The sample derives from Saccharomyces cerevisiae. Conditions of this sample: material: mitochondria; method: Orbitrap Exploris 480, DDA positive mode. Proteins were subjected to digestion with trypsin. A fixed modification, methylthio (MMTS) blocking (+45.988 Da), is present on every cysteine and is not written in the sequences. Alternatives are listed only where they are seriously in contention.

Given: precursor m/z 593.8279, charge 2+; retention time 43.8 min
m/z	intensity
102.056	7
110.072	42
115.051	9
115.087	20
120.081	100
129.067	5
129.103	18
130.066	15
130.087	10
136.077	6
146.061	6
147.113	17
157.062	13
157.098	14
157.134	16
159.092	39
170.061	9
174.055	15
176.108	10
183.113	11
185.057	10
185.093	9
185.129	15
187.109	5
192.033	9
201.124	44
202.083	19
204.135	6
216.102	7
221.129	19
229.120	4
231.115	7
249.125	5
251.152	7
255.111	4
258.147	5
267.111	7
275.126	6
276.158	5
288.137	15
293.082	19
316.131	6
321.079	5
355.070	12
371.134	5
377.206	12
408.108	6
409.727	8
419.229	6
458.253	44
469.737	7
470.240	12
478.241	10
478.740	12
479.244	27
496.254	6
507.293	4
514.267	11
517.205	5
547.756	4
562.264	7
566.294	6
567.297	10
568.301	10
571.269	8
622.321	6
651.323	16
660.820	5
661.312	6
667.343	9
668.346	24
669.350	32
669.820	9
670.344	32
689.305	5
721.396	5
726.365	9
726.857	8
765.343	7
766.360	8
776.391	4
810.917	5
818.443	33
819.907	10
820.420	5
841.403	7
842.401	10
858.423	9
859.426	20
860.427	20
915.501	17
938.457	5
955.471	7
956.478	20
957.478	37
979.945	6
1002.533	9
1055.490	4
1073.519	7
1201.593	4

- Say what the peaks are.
  imm(F) = 120.081, y1-H2O = 129.103, y1-NH3 = 130.087, y1 = 147.113, a2 = 157.134, b2 = 185.129, y2-NH3 = 187.109, y2 = 204.135, y8(2+) = 409.727, y9(2+) = 458.253, y5 = 507.293, y6 = 622.321, y7 = 721.396, y8 = 818.443, y9 = 915.501, y10 = 1002.533

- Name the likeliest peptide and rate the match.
  * ALSPPVDGFVGK (99%)

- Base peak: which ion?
  m/z: 120.081 | Ion: imm(F) | Description: the immonium ion of phenylalanine